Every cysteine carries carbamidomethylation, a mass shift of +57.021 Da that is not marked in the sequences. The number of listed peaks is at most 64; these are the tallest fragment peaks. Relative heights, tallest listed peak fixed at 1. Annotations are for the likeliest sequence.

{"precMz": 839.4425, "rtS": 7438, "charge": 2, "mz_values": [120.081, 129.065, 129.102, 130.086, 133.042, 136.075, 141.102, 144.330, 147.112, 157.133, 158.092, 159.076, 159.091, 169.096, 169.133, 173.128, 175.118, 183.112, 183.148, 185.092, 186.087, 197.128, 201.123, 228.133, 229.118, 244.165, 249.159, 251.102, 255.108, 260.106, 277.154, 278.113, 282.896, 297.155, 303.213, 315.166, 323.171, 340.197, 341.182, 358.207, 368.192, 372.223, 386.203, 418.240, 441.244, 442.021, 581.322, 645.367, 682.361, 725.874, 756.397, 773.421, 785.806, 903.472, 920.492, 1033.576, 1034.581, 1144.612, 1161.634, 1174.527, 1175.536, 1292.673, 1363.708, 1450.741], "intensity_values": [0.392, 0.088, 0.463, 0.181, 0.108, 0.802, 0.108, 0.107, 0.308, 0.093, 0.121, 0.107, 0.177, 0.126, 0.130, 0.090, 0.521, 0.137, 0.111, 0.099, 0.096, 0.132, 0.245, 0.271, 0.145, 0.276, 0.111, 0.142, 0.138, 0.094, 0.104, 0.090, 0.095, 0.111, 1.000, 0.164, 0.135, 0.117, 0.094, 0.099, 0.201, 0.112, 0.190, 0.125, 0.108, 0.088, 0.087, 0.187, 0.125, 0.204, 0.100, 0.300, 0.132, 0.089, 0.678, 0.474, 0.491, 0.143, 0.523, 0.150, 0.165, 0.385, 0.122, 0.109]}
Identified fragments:
175.118,y(1)
303.213,y(2)
418.240,y(3)
645.367,y(5)
773.421,y(6)
920.492,y(7)
1033.576,y(8)
1161.634,y(9)
581.322,y(9)^2+
1292.673,y(10)
1363.708,y(11)
682.361,y(11)^2+
1450.741,y(12)
725.874,y(12)^2+
228.133,b(3)
315.166,b(4)
386.203,b(5)
158.092,y(1)-NH3
756.397,y(6)-NH3
903.472,y(7)-NH3
1144.612,y(9)-NH3
297.155,b(4)-H2O
368.192,b(5)-H2O
358.207,a(5)
159.076,int. SA
173.128,int. LS-CO
183.112,int. LS-H2O
201.123,int. LS
229.118,int. LD
260.106,int. MQ
120.081,imm(F)
1034.581,y(8) iso1
Proposed sequence: GGLSAMQLFQNLDKR (prob. 99%)
Modified residues: none
Formula: C72H120N22O22S
Theoretical neutral mass: 1676.8668 Da
Explained intensity: 61%
Backbone bonds with an ion: 11 of 14
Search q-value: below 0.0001
From protein: Actin-related protein 2/3 complex subunit (zgc:86896, A0A671UDP1)
Location: 293-307
Protein's organism: Sparus aurata
Precursor neutral mass: 1676.870 Da
Residues whose order the peaks leave open: G1-L3, N11-L12

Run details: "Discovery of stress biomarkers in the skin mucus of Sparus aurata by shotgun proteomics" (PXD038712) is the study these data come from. The sample under study is from Sparus aurata. Recorded for this sample: material: skin mucus; treatment: repeated net-handling. Cleavage enzyme: trypsin. Run on Q Exactive.